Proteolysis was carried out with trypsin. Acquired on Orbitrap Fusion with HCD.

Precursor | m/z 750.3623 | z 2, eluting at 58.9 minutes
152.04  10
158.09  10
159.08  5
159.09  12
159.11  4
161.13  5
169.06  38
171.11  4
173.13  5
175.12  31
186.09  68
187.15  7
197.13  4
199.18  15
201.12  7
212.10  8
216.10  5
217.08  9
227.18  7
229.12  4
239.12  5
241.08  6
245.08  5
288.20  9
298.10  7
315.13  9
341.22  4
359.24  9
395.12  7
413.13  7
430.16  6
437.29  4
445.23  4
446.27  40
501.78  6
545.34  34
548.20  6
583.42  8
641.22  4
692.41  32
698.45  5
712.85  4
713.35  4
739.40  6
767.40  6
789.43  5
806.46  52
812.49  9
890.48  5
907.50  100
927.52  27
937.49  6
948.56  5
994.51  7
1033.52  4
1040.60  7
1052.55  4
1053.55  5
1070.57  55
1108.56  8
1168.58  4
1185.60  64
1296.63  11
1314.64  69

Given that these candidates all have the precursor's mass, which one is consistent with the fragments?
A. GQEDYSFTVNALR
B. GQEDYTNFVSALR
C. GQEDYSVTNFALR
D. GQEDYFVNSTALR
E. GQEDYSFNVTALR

Option B. How many b and y ions match? 10 for A, 14 for B, 10 for C, 10 for D and 10 for E.

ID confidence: confident
Ion assignments: 175.12 [y1] | 288.20 [y2] | 359.24 [y3] | 446.27 [y4] | 545.34 [y5] | 692.41 [y6] | 806.46 [y7] | 907.50 [y8] | 1070.57 [y9] | 1185.60 [y10] | 1314.64 [y11] | 186.09 [b2] | 315.13 [b3] | 430.16 [b4] | 789.43 [y7-NH3] | 890.48 [y8-NH3] | 1053.55 [y9-NH3] | 1168.58 [y10-NH3] | 1296.63 [y11-H2O] | 712.85 [y12-H2O(2+)] | 169.06 [b2-NH3] | 298.10 [b3-NH3] | 413.13 [b4-NH3] | 158.09 [a2] | 159.08 [int. SA] | 216.10 [int. TN] | 217.08 [int. ED-CO] | 245.08 [int. ED] | 713.35 [y12-H2O(2+) isotope]